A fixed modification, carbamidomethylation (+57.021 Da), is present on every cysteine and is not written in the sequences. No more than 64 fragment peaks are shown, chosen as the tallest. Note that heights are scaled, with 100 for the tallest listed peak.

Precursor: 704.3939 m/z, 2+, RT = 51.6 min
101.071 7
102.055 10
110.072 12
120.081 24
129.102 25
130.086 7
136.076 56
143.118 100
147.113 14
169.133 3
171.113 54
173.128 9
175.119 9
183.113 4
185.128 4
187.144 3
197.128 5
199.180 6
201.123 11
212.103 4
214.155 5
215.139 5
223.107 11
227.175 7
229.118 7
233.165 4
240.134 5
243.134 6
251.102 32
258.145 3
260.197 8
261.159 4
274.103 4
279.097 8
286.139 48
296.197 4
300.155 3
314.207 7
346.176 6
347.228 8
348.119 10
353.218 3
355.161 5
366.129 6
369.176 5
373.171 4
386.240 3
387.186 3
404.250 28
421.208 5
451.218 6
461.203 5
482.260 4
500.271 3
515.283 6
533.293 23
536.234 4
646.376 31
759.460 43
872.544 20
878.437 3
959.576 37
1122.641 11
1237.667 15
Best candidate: GLDYSILLEGSLK
Est. probability: 99%
Modified residues: none | Molecular formula: C64H106N14O21 | Calculated mass: 1406.7657 Da | Share of listed intensity explained: 83% | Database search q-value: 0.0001 | Source protein: Glutamine--fructose-6-phosphate aminotransferase [isomerizing] (glmS, C7G6I4) | Protein's organism: Roseburia intestinalis | Residues the ladder does not order: G1-L2
Assigned peaks:
147.113 y1+
260.197 y2+
347.228 y3+
404.250 y4+
533.293 y5+
646.376 y6+
759.460 y7+
872.544 y8+
959.576 y9+
1122.641 y10+
1237.667 y11+
171.113 b2+
286.139 b3+
536.234 b5+
129.102 y1-H2O+
130.086 y1-NH3+
386.240 y4-H2O+
515.283 y5-H2O+
143.118 a2+
258.145 a3+
173.128 internal-SI-CO
183.113 internal-SI-H2O
199.180 internal-IL-CO
201.123 internal-SI
215.139 internal-LE-CO
223.107 internal-YS-CO
227.175 internal-IL
229.118 internal-LD
243.134 internal-LE
251.102 internal-YS
274.103 internal-EGS
279.097 internal-DY
296.197 internal-SIL-H2O
300.155 internal-LEG
314.207 internal-SIL
348.119 internal-DYS-H2O
366.129 internal-DYS
387.186 internal-LEGS
102.055 imm. E
136.076 imm. Y

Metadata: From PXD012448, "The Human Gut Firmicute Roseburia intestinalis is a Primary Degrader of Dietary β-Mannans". Sample source (organism): Roseburia intestinalis L1-82. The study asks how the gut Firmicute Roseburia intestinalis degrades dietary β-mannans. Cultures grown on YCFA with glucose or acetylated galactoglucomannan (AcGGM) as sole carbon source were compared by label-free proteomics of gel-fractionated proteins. The sample: strain: L1-82; genome: PRJNA30005; medium: YCFA with 0.5% glucose; time: mid-exponential phase. Proteins were digested with trypsin. For these measurements the instrument was Q Exactive and fragmentation was done by HCD.